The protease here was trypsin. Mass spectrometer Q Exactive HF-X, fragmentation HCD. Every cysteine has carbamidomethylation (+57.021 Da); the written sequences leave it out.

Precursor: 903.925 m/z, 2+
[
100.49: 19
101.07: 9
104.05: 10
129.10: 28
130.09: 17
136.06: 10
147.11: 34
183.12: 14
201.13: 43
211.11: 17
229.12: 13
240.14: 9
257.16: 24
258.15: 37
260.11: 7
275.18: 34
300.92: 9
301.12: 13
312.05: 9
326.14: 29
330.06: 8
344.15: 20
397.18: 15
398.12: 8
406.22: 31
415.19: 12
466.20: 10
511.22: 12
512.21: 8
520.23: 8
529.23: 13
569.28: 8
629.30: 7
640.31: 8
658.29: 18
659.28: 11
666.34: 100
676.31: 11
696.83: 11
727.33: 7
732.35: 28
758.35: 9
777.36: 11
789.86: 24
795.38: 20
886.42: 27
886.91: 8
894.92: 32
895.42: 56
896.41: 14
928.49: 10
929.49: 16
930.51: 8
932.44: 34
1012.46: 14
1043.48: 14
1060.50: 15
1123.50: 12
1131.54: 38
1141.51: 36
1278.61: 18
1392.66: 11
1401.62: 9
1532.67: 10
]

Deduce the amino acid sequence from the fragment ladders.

Precursor m/z 903.925, charge 2+, neutral mass 1805.835 Da.

From the C-terminus, the y series, with water plus one proton (19.018) as its origin:
y1 147.11: +128.09 = K
y2 275.18: +128.07 = Q
y3 406.22: +131.04 = M
y4 569.28: +163.06 = Y
y5 666.34: +97.06 = P
y6 795.38: +129.04 = E
y7 932.44: +137.06 = H
y8 1060.50: +128.06 = Q
y9 1131.54: +71.04 = A
y10 1278.61: +147.07 = F
y11 1392.66: +114.05 = N
Mass difference, last y ion to MH+: 414.18 = a gap, left open

b ladder, read from the N-terminal end, beginning with a proton (1.007):
b2 229.12: +228.11 = a gap (could be D + L/I, or E + V, or M + P, in either order)
b3 344.15: +115.03 = D
b4 415.19: +71.04 = A
b5 529.23: +114.04 = N
b6 676.31: +147.08 = F
b(n) 1012.46: +336.15 = a gap, left open
b(n) 1141.51: +129.05 = E
b(n) 1401.62: +260.11 = a gap (could be L/I + M(+15.99), or P + Y, in either order)
b(n) 1532.67: +131.05 = M
The whole peptide (MH+ - H2O) lies 256.16 above the last b ion, matching a gap (could be K + Q, in either order)

Together the steps give (228.11 Da)DANFAQHEPYMQK, with each open stretch written as its mass.

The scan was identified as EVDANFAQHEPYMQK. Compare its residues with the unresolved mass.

228.11: EV, 228.111 by calculation
Whole peptide: calculated 1805.804 Da, measured 1805.835.

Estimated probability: 99%
Peak labels: 147.11 [y1], 275.18 [y2], 406.22 [y3], 569.28 [y4], 666.34 [y5], 795.38 [y6], 932.44 [y7], 1060.50 [y8], 1131.54 [y9], 1278.61 [y10], 1392.66 [y11], 696.83 [y11(2+)], 732.35 [y12(2+)], 789.86 [y13(2+)], 229.12 [b2], 344.15 [b3], 415.19 [b4], 529.23 [b5], 676.31 [b6], 1012.46 [b9], 1141.51 [b10], 1401.62 [b12], 1532.67 [b13], 129.10 [y1-H2O], 130.09 [y1-NH3], 257.16 [y2-H2O], 258.15 [y2-NH3], 777.36 [y6-H2O], 1043.48 [y8-NH3], 211.11 [b2-H2O], 326.14 [b3-H2O], 397.18 [b4-H2O], 511.22 [b5-H2O], 658.29 [b6-H2O], 659.28 [b6-NH3], 1123.50 [b10-H2O], 201.13 [a2], 894.92 [precursor-H2O(2+)], 260.11 [internal MQ], 301.12 [internal DAN], 101.07 [immonium Q], 104.05 [immonium M], 895.42 [precursor-H2O(2+) isotope]